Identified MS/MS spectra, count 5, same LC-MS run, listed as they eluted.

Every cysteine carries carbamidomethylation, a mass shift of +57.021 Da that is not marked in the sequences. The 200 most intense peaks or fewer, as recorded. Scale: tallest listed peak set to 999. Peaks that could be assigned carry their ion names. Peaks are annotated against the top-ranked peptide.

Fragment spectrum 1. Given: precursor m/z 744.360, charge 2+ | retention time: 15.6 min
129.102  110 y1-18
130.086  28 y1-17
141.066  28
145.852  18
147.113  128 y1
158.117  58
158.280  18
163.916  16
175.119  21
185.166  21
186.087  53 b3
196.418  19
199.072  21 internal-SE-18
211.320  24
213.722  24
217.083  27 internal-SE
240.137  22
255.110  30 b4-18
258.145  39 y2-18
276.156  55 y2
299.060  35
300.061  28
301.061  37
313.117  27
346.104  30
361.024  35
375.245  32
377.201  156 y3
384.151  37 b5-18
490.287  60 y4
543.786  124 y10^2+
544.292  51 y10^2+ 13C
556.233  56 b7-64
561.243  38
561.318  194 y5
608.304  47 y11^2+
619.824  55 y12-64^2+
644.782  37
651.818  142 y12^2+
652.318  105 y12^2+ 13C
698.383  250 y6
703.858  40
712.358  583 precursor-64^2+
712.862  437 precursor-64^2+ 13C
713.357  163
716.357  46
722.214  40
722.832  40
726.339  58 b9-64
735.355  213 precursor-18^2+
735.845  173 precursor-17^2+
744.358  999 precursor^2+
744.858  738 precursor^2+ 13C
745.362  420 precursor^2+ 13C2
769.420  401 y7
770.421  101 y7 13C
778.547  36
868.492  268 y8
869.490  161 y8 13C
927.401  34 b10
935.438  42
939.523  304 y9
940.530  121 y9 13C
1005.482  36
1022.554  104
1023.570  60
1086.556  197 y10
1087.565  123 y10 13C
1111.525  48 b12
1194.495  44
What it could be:
1) GGASEM[Oxidation]AVAHALTEK, 99%
Mods: oxidation on M6
Explained intensity: 85%
Protein: T-complex protein 1 subunit gamma (CCT3, P49368)
Neutral mass: 1486.705 Da
Residues whose order the peaks leave open: G1-A3

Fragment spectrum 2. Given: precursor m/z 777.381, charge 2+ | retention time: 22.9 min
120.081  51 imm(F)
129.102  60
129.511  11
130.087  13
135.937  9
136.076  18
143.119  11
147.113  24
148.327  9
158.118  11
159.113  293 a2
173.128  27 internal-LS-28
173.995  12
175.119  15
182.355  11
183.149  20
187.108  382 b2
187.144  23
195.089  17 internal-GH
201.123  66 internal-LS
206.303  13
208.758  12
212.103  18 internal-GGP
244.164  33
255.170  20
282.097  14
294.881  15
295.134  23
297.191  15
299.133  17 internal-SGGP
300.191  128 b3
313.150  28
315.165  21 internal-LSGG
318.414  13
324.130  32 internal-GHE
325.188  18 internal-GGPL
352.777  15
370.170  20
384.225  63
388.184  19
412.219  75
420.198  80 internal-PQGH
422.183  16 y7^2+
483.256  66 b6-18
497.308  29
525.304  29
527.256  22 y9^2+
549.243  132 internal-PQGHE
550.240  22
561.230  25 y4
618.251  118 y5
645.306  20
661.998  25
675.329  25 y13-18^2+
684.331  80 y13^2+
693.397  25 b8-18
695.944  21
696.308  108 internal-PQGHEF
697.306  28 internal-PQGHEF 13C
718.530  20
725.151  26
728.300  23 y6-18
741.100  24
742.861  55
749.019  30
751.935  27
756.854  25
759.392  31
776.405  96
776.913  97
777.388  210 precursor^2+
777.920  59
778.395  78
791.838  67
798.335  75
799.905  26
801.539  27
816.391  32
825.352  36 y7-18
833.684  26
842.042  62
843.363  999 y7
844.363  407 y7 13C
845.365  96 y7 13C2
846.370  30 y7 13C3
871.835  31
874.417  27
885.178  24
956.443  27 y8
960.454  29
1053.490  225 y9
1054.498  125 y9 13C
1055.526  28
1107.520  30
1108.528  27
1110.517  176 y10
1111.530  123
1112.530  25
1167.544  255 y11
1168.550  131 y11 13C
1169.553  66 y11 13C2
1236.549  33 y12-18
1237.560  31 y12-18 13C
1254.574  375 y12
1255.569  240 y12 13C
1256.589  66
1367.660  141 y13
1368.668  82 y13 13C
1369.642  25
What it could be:
1) SVLSGGPLPQGHEFE, 99%
Mods: none
Explained intensity: 72%
Protein: Carbonic anhydrase-related protein (CA8, P35219)
Neutral mass: 1552.747 Da
Residues whose order the peaks leave open: S1-V2, P9-Q10, H12-E15

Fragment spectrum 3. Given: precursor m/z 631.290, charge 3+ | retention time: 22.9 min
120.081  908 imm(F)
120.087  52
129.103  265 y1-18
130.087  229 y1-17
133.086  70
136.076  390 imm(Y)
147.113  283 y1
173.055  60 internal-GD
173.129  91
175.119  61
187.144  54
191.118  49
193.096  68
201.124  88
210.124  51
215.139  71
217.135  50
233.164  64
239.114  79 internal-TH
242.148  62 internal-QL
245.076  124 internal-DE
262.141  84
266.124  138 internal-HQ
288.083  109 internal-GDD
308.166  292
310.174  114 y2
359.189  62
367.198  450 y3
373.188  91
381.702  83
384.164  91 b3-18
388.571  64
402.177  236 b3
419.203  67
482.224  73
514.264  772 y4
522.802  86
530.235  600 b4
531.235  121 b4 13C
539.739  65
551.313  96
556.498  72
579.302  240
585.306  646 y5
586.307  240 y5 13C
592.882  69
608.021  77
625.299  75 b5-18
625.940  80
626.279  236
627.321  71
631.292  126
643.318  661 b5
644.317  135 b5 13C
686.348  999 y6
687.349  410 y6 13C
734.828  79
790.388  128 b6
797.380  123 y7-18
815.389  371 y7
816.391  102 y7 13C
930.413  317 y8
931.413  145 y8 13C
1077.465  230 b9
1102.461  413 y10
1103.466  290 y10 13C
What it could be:
1) YTHQLFGDDETAFGYK, 99%
Mods: none
Explained intensity: 78%
Protein: Histone acetyltransferase type B catalytic subunit (HAT1, O14929)
Neutral mass: 1890.848 Da
Residues whose order the peaks leave open: Y1-H3, G7-D8

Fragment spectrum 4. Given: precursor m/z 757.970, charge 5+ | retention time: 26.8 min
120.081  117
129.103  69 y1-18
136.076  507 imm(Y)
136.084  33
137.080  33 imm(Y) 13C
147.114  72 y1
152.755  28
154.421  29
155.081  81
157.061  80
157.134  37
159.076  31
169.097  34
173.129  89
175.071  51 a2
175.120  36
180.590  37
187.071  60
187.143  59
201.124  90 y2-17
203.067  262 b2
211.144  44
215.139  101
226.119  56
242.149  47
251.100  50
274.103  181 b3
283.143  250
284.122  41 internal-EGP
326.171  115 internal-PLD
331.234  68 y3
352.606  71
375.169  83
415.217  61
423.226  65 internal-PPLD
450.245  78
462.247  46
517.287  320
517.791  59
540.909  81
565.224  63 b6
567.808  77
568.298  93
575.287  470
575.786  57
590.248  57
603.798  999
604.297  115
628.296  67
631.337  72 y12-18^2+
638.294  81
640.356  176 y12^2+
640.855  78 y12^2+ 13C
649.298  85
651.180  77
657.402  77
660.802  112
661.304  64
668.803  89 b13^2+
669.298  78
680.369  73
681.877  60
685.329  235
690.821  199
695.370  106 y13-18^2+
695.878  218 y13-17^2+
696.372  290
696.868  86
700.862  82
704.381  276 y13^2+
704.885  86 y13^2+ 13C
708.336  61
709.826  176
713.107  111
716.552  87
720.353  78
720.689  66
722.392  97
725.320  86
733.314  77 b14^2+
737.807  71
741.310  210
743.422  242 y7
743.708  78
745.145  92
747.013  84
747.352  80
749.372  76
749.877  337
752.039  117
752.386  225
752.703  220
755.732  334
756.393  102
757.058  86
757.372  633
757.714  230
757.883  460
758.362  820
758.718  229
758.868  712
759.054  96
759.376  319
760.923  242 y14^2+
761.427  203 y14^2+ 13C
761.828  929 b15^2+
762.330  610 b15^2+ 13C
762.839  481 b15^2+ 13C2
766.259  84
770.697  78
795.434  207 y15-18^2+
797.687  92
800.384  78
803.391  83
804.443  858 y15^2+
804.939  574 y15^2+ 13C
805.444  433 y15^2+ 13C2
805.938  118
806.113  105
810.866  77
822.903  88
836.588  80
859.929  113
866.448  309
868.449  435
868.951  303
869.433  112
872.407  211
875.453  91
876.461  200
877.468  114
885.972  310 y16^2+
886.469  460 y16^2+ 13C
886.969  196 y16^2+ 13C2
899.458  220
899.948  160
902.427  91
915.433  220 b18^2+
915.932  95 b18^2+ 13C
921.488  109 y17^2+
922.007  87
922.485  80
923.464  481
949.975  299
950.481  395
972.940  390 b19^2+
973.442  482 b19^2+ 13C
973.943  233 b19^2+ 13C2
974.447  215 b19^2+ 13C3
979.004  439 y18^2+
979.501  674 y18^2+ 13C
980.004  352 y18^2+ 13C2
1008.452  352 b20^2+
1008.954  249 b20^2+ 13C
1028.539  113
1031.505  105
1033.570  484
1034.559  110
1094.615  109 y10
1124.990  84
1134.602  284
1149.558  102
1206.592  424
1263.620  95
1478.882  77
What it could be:
1) SDAAGYPHATHDLEGPPLDAYSIQGQHTISPLDLAK, 90%
Mods: none
Explained intensity: 40%
Protein: Poly(rC)-binding protein 1 (PCBP1, Q15365)
Neutral mass: 3784.814 Da
Residues whose order the peaks leave open: S1-D2, A4-Y6, P7-L13, P16-L18, G25-Q26, H27-I29, S30-D33, L34-A35

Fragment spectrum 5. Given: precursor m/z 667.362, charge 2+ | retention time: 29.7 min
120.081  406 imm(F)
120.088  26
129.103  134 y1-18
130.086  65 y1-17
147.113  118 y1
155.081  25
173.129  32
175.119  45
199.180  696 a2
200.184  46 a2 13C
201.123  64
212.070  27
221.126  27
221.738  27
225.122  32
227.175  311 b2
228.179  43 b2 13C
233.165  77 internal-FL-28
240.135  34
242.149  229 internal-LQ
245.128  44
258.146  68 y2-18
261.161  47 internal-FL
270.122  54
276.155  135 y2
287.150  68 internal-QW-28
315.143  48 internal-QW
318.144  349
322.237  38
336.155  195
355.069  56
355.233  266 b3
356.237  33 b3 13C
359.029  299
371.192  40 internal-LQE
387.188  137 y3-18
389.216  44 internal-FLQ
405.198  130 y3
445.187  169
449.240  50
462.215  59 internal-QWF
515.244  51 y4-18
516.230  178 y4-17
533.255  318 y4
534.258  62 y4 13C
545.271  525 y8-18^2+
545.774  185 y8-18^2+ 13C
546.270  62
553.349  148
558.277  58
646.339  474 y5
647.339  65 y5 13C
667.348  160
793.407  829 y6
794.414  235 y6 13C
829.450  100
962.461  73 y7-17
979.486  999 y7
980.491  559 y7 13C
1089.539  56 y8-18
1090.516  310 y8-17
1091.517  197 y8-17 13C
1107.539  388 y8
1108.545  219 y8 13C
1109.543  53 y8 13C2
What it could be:
1) LLQWFLQEEK, 99%
Mods: none
Explained intensity: 81%
Protein: Clathrin heavy chain 1 (CLTC, Q00610)
Neutral mass: 1332.709 Da
Residues whose order the peaks leave open: none

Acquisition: The sample derives from Homo sapiens. Sample conditions: run type: fraction series; strain: HEK293; material: cells; fraction: 10. Fragmentation: HCD.